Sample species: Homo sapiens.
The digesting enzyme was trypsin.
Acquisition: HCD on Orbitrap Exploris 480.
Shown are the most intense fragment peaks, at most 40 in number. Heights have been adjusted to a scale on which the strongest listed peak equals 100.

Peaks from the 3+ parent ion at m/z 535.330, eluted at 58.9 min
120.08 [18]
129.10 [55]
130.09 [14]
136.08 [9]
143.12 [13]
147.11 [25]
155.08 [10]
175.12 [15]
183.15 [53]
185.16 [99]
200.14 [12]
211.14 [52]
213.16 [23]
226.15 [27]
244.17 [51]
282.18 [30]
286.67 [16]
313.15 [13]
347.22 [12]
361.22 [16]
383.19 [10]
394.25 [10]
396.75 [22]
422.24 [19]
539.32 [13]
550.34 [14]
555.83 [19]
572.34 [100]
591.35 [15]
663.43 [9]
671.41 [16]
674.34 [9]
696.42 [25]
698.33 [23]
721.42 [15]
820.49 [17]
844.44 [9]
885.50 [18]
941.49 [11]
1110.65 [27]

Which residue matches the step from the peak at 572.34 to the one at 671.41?
Measured gap 99.07 versus residue mass 99.07: a match to valine (V).

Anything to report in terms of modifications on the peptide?
No, nothing to report.

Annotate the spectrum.
y1-18 (129.10), y1-17 (130.09), y1 (147.11), IP-28 internal (183.15), a2 (185.16), IP internal (211.14), b2 (213.16), PK internal (226.15), PLA internal (282.18), y5^2 (286.67), PTN internal (313.15), PKDVV internal (539.32), y10^2 (555.83), y5 (572.34), y11^2 (591.35), y6 (671.41), y13^2 (696.42), y8 (885.50), y10 (1110.65)

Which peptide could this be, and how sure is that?
VIPLAPKDVVPTNLK 99%
Probable second peptide in the scan: KLPPGGIPGIDLSDPK, 3+, precursor 535.31. Ions: y2 (244.17), b6 (550.34), y6 (674.34), y8 (844.44), y9 (941.49)